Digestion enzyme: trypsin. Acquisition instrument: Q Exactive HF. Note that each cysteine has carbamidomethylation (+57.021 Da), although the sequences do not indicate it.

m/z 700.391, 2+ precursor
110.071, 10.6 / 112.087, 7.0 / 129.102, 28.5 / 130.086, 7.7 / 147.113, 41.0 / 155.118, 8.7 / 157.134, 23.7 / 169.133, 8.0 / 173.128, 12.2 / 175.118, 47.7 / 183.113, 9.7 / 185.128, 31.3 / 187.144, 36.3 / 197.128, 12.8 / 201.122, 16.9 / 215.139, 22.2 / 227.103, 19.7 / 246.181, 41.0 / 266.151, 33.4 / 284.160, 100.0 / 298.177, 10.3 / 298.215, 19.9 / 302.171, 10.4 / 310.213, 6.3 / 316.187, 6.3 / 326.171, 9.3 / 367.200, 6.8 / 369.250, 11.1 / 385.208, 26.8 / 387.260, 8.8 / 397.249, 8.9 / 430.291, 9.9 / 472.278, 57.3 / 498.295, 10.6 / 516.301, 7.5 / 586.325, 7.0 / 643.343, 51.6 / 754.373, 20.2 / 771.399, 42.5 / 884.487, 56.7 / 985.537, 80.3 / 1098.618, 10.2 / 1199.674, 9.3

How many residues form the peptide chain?
Length: 13 residues.

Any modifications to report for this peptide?
No modifications to list.

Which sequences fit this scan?
LSTLTLQGNPEVK
Confidence: 0.99
Runners-up: none

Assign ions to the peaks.
y1-H2O 129.102, y1-NH3 130.086, y1 147.113, a2 173.128, b2-H2O 183.113, internal-TL-CO 187.144, internal-TL-H2O 197.128, b2 201.122, internal-TL 215.139, internal-PE 227.103, y2 246.181, b3-H2O 284.160, internal-TLT-H2O 298.177, b3 302.171, internal-TLT 316.187, internal-PEV 326.171, b4-H2O 397.249, y4 472.278, b5-H2O 498.295, b5 516.301, y5 586.325, y6 643.343, y7-NH3 754.373, y7 771.399, y8 884.487, y9 985.537, y10 1098.618, y11 1199.674

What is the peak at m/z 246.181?
You are looking at y2 at m/z 246.181, which corresponds to the last 2 residues (VK), charge 1+.

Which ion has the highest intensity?
m/z 284.160 represents b3-H2O, namely the first 3 residues (LST), charge 1+ after loss of water.

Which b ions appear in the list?
b2, b3 and b5.

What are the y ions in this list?
y1, y2, y4, y5, y6, y7, y8, y9, y10 and y11.